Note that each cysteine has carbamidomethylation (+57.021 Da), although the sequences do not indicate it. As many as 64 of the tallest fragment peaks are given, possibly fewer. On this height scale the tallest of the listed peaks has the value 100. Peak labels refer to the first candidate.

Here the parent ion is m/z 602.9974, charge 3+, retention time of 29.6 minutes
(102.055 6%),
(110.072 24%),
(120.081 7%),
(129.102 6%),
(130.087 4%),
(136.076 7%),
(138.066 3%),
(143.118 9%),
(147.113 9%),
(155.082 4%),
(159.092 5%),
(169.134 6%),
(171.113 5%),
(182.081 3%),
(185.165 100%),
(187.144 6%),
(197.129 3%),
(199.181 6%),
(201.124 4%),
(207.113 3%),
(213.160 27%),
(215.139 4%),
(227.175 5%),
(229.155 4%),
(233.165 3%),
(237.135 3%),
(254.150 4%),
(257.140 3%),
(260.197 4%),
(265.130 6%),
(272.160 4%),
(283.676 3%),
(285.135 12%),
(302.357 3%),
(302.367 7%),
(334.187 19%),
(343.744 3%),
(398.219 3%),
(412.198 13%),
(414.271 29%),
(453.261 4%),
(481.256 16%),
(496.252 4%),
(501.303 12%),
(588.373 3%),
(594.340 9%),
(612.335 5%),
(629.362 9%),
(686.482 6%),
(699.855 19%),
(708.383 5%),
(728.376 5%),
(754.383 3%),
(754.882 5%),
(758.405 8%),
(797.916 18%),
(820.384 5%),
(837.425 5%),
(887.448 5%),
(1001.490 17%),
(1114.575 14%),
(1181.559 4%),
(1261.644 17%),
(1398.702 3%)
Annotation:
147.113 → y1 +K
260.197 → y2 +I
414.271 → y4 +PG
501.303 → y5 +S
629.362 → y6 +Q
758.405 → y7 +E
887.448 → y8 +E
1001.490 → y9 +N
1114.575 → y10 +I
1261.644 → y11 +F
1398.702 → y12 +H
699.855 → y12(2+)
797.916 → y14(2+) +PV
213.160 → b2 +LV
129.102 → y1-H2O
130.087 → y1-NH3
612.335 → y6-NH3
185.165 → a2
143.118 → internal GI-CO
155.082 → internal PG
169.134 → internal VP-CO
171.113 → internal GI
197.129 → internal VP
237.135 → internal VH
257.140 → internal HF-CO
285.135 → internal HF
334.187 → internal PVH
398.219 → internal HFI
481.256 → internal PVHF
594.340 → internal PVHFI
708.383 → internal PVHFIN
102.055 → E immonium
110.072 → H immonium
120.081 → F immonium
Suggested sequence: LVPVHFINEEQSPGIK
Estimated confidence: 0.99
Elemental formula: C83H131N21O24
Precursor mass error: +1.5 ppm
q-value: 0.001
Protein: Large ribosomal subunit protein bL25 (rplY, Q5ZS67)
Location: 106-121
Species: Legionella pneumophila

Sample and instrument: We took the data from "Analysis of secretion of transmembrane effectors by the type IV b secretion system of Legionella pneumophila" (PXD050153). The sample comes from Legionella pneumophila. Proteins were digested with trypsin. Instrument used: Q Exactive. Fragmentation used: HCD.